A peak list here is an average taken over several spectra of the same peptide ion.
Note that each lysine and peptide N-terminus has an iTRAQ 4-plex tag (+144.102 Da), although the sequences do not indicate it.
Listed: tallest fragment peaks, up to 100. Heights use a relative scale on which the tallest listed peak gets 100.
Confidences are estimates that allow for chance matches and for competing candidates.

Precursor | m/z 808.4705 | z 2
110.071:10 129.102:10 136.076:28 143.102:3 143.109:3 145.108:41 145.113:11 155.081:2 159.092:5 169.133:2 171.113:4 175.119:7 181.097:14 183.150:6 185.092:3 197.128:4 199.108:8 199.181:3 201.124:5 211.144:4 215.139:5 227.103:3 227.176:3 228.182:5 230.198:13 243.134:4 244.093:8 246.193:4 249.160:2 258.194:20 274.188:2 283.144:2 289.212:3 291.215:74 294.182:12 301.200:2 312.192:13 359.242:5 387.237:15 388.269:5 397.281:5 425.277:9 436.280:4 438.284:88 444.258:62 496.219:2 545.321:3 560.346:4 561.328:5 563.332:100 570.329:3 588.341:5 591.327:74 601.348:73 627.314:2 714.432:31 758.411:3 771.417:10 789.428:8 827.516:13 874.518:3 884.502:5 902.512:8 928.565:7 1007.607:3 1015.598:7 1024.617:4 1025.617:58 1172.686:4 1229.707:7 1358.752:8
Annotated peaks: y1 +K at 291.22 | y2 +F at 438.28 | y3 +Y at 601.35 | y4 +L at 714.43 | y5 +L at 827.52 | y6 +T at 928.57 | y7 +P at 1025.62 | y8 +F at 1172.69 | y9 +G at 1229.71 | y10 +E at 1358.75 | b1 +I at 258.19 | b2 +E at 387.24 | b3 +G at 444.26 | b4 +F at 591.33 | b6 +PT at 789.43 | b7 +L at 902.51 | b8 +L at 1015.60 | y1-17 at 274.19 | y7-18 at 1007.61 | b6-18 at 771.42 | b7-18 at 884.50 | a1 at 230.20 | a2 at 359.24 | a4 at 563.33 | a7 at 874.52 | int. PT-28 at 171.11 | int. PT-18 at 181.10 | int. TL-18 at 197.13 | int. PT at 199.11 | int. LL-28 at 199.18 | int. TL at 215.14 | int. LL at 227.18 | int. PTL-18 at 294.18 | int. PTL at 312.19 | int. PTLL at 425.28 | int. PTLLY at 588.34 | Y immonium at 136.08 | intact tag at 145.11
Putative IDs:
1. IEGFPTLLYFK, 99%
Monoisotopic mass: 1614.9265 Da | Bonds covered: 10 of 10 | Residues the ladder does not order: none

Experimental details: The analysed material came from Plasmodium falciparum. Fragmentation used: HCD.